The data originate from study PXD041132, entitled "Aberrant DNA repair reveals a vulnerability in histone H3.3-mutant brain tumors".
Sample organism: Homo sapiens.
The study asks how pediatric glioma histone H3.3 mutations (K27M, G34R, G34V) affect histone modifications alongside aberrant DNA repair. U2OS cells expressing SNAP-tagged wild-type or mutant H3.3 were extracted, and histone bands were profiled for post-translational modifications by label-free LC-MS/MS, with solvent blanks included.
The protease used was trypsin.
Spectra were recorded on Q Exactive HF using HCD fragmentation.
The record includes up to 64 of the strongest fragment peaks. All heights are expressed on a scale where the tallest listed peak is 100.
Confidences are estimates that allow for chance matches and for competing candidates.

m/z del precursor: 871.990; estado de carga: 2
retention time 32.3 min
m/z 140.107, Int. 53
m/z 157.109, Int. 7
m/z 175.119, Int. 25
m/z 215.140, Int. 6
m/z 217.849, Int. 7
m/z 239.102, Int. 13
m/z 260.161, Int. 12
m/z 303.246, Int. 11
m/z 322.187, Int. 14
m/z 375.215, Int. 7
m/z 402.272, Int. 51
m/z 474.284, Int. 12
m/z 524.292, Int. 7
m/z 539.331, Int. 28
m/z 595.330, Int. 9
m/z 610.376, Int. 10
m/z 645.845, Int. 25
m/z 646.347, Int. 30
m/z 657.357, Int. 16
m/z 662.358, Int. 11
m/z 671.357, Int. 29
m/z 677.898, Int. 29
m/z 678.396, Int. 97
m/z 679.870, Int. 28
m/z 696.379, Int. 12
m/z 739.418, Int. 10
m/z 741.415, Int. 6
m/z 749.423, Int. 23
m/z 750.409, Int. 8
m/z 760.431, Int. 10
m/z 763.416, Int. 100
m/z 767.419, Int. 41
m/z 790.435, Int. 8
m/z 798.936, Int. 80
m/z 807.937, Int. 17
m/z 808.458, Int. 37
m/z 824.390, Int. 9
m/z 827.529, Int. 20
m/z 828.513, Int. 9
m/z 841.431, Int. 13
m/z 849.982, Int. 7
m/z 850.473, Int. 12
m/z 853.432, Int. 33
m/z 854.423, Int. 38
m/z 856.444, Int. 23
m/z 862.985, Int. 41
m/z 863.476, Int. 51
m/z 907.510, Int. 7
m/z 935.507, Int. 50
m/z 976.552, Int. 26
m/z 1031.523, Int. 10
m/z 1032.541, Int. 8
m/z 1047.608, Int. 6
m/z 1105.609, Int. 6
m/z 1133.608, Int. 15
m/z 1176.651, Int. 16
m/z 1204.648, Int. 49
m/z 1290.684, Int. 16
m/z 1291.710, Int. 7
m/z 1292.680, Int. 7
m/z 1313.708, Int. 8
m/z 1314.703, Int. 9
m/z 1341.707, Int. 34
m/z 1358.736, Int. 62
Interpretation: RGAPAAATAPAPTAHK(+56.03)AK
Estimated probability: 90%
Lower-ranked matches: none in contention
PTMs: propionylation on K16 | Chemical formula: C76H127N25O22 | Calculated monoisotopic mass: 1741.9588 Da | Share of listed intensity explained: 51% | Backbone bonds with an ion: 10 of 17 | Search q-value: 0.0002 | Protein match: Histone H1.10 (H1-10, Q92522) | Location: 128-145
Peak assignments:
ion	m/z
b16++	763.416
b17++	798.936
precursor-NH3++	863.476
y3	402.272
b11	935.507
b14	1204.648
precursor-H2O++	862.985
b9	767.419
y7	808.458
b15	1341.707
b15++	671.357
y4	539.331
y9	976.552
a14	1176.651
b13	1133.608
internal HK(+56.03)	322.187
b8	696.379
b15-H2O++	662.358
y5	610.376
a9	739.418
a15 isotope	1314.703
b7	595.330
a15	1313.708
a11	907.510
b6	524.292
a13	1105.609
y10	1047.608